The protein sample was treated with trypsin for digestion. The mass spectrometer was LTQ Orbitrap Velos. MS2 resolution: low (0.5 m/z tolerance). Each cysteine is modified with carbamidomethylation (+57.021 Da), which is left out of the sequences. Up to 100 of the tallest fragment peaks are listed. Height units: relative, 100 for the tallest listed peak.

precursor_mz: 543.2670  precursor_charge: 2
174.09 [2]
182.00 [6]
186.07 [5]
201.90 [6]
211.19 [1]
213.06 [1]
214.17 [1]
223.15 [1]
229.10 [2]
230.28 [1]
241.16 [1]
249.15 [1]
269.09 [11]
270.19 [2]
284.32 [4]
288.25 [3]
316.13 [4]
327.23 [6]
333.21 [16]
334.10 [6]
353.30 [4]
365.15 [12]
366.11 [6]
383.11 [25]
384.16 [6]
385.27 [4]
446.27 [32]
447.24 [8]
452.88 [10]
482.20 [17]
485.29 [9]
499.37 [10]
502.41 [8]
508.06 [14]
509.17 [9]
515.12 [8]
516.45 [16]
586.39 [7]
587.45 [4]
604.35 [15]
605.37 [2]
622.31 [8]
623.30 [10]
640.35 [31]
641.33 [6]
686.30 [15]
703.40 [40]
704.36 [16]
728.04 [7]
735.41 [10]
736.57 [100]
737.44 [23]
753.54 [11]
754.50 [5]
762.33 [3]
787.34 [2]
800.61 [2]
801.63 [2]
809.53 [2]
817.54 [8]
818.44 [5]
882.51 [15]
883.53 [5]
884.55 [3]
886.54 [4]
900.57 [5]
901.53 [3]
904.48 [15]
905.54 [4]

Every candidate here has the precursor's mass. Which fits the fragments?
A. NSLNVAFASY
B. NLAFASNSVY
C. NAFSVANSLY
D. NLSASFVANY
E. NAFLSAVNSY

NAFLSAVNSY, labeled E.

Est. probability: 0.99
Interpreted peaks:
182.00: y1+
269.09: y2+
383.11: y3+
482.20: y4+
640.35: y6+
753.54: y7+
900.57: y8+
186.07: b2+
333.21: b3+
446.27: b4+
604.35: b6+
703.40: b7+
817.54: b8+
904.48: b9+
365.15: y3-H2O+
622.31: y6-H2O+
623.30: y6-NH3+
735.41: y7-H2O+
882.51: y8-H2O+
316.13: b3-NH3+
586.39: b6-H2O+
686.30: b7-NH3+
886.54: b9-H2O+
384.16: y3+ M+1
447.24: b4+ M+1
605.37: b6+ M+1
641.33: y6+ M+1
704.36: b7+ M+1
754.50: y7+ M+1
818.44: b8+ M+1
901.53: y8+ M+1
905.54: b9+ M+1